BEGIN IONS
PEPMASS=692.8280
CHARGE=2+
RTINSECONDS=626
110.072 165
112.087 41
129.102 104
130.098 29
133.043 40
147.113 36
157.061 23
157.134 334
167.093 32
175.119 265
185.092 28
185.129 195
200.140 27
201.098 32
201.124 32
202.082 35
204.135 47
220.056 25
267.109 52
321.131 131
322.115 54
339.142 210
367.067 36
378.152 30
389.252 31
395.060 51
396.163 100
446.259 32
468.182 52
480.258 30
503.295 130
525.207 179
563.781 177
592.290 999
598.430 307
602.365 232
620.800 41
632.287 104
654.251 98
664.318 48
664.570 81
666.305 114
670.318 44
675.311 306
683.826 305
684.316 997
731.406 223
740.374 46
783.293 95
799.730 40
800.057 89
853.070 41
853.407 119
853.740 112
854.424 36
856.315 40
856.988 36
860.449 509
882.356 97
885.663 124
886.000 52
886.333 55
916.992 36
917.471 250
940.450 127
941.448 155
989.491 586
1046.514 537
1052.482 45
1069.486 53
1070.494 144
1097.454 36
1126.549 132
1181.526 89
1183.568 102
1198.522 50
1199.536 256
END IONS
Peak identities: 175.119: y1, 389.252: y3, 503.295: y4, 602.365: y5, 731.406: y6, 860.449: y7, 1046.514: y8, 1183.568: y9, 592.290: y9(2+), 202.082: b2, 339.142: b3, 525.207: b4, 654.251: b5, 783.293: b6, 882.356: b7, 1097.454: b9, 321.131: b3-H2O, 322.115: b3-NH3, 683.826: precursor-H2O(2+), 684.316: precursor-NH3(2+), 110.072: imm H, 112.087: imm R-NH3
Candidate: SNHE[Carbamidomethyl]EEVNTLR
Probability: 60%
Lower-ranked matches: SNHEE[Carbamidomethyl]EVNTLR (10%)

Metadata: Proteins were digested with trypsin. Instrument and fragmentation method: Orbitrap Fusion Lumos, HCD.